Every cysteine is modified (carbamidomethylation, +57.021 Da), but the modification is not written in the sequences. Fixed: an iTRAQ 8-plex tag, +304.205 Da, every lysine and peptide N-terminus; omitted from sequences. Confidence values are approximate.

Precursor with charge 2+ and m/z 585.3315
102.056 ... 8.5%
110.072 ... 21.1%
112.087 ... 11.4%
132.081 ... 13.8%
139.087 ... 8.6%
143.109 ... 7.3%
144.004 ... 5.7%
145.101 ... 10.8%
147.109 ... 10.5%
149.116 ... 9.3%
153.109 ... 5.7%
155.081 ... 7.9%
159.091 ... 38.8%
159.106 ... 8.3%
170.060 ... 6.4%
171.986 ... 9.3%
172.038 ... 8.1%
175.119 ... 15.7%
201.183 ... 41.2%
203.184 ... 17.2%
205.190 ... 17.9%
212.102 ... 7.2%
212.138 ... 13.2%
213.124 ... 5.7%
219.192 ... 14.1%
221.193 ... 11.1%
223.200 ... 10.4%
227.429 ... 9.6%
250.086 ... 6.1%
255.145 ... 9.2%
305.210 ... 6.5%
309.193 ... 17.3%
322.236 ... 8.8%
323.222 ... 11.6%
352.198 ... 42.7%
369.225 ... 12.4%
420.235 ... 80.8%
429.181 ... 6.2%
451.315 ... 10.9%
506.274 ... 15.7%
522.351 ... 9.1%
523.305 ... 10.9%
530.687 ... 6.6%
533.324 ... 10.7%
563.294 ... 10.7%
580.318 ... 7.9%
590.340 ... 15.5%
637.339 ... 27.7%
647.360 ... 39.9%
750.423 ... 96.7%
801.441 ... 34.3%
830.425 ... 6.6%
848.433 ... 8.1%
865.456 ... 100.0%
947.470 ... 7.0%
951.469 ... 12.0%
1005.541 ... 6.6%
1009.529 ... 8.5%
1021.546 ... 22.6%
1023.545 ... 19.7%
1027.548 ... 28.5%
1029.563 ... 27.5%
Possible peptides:
* DLGGPGPPR (very strong, 99%)
Calculated monoisotopic mass: 1168.6507 Da; Error: -1.9 ppm; Intensity explained: 41%; Bonds covered: 6 of 8; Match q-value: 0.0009; Source protein: Ig-like domain-containing protein (A0A452E2P1); Measured neutral mass: 1168.648 Da
Ions assigned:
* 175.119 = y1
* 369.225 = y3
* 523.305 = y5
* 580.318 = y6
* 637.339 = y7
* 750.423 = y8
* 420.235 = b1
* 533.324 = b2
* 590.340 = b3
* 647.360 = b4
* 801.441 = b6
* 255.145 = y2-17
* 352.198 = y3-17
* 506.274 = y5-17
* 563.294 = y6-17
* 212.102 = int GGP
* 112.087 = imm R-17
* 305.210 = whole tag

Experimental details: The material is from Capra hircus. Sample details: strain: Anhui white goat; material: ovary; itraq mix: prepubertal and pubertal ovaries. Peptides were produced with trypsin as the protease. Instrument | Q Exactive HF.